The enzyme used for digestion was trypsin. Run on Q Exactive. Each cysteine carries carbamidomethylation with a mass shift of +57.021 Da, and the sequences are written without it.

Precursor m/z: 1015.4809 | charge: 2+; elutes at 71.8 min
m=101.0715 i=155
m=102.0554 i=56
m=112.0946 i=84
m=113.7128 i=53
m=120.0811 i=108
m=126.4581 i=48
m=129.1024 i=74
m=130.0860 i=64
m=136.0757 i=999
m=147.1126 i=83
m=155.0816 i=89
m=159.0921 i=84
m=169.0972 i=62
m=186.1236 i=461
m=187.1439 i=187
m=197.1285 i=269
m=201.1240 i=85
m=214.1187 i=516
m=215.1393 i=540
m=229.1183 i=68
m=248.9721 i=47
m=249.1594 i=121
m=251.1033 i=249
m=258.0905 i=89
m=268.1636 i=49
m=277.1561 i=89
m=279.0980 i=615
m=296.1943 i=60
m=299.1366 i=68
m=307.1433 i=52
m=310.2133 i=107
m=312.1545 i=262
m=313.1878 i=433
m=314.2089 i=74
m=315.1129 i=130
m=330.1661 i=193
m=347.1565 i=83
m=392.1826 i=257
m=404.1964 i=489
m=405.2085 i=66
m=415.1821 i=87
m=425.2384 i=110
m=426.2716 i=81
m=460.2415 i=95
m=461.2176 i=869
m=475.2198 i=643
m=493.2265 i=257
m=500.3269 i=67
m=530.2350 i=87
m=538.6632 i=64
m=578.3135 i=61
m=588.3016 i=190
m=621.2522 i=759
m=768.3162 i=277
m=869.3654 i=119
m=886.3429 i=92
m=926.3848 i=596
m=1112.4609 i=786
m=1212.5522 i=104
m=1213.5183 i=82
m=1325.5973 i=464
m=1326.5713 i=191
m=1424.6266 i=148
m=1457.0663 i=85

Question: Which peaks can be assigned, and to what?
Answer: y1 +K 147.1126, y2 +C 307.1433, y3 +P 404.1964, y4 +G 461.2176, y5 +C 621.2522, y6 +F 768.3162, y7 +T 869.3654, y8 +G 926.3848, y9 +W 1112.4609, b2 +YD 279.0980, b3 +L 392.1826, b4 +T 493.2265, y1-H2O 129.1024, y1-NH3 130.0860, b4-H2O 475.2198, b5-H2O 588.3016, a2 251.1033, internal-GP 155.0816, internal-VN-CO 186.1236, internal-LT-CO 187.1439, internal-LT-H2O 197.1285, internal-DL-CO 201.1240, internal-VN 214.1187, internal-LT 215.1393, internal-DL 229.1183, internal-PC 258.0905, internal-TLV-H2O 296.1943, internal-DLT-H2O 312.1545, internal-VNV 313.1878, internal-TLV 314.2089, internal-CGP 315.1129, internal-DLT 330.1661, internal-LVNV 426.2716, imm F 120.0811, imm Y 136.0757, imm W 159.0921

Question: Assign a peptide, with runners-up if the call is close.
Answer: YDLTLVNVWGTFCGPCK
Probability correct: 0.99

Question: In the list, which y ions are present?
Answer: y1, y2, y3, y4, y5, y6, y7, y8 and y9.